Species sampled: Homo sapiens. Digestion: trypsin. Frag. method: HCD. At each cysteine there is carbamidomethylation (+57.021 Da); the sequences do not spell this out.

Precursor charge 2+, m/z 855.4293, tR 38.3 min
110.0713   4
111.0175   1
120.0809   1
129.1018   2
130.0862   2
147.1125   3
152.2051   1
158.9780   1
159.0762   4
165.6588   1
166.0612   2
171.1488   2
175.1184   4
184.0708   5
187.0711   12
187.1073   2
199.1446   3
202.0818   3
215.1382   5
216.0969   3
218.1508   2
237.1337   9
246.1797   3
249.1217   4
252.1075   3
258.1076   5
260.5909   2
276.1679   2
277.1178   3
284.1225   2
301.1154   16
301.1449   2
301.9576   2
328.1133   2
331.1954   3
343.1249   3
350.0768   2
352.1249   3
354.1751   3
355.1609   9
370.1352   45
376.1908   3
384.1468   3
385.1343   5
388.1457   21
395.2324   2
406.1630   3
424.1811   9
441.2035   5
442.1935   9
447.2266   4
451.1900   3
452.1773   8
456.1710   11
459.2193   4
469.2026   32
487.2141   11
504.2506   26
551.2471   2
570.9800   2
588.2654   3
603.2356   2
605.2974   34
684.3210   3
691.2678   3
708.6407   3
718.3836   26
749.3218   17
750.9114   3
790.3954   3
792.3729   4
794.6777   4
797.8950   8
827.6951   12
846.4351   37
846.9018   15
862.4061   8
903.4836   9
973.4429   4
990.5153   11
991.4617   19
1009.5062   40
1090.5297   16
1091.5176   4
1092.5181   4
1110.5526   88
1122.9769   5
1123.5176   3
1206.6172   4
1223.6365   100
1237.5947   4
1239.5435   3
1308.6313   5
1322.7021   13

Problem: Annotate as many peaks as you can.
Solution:
* 175.12 = y(1) +R
* 276.17 = y(2) +T
* 447.23 = y(4) +GN
* 504.25 = y(5) +G
* 605.30 = y(6) +T
* 718.38 = y(7) +L
* 846.44 = y(8) +Q
* 1009.51 = y(9) +Y
* 1110.55 = y(10) +T
* 1223.64 = y(11) +I
* 1322.70 = y(12) +V
* 187.07 = b(2) +DA
* 301.12 = b(3) +N
* 388.15 = b(4) +S
* 487.21 = b(5) +V
* 588.27 = y(6)-17
* 370.14 = b(4)-18
* 469.20 = b(5)-18
* 684.32 = b(7)-17
* 159.08 = a(2)
* 459.22 = a(5)
* 846.90 = precursor-17(2+)
* 184.07 = internal-NS-18
* 187.11 = internal-SV
* 202.08 = internal-NS
* 215.14 = internal-IT
* 216.10 = internal-NT

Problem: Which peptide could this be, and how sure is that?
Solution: DANSVITYQLTGGNTR [firm]

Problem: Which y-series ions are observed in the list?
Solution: y1, y2, y4, y5, y6, y7, y8, y9, y10, y11 and y12.

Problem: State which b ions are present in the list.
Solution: b2, b3, b4 and b5.

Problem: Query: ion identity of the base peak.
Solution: m/z 1223.6365, ion y(11), the last 11 residues (ITYQLTGGNTR), charge 1+.

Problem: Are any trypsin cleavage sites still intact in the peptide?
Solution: None present.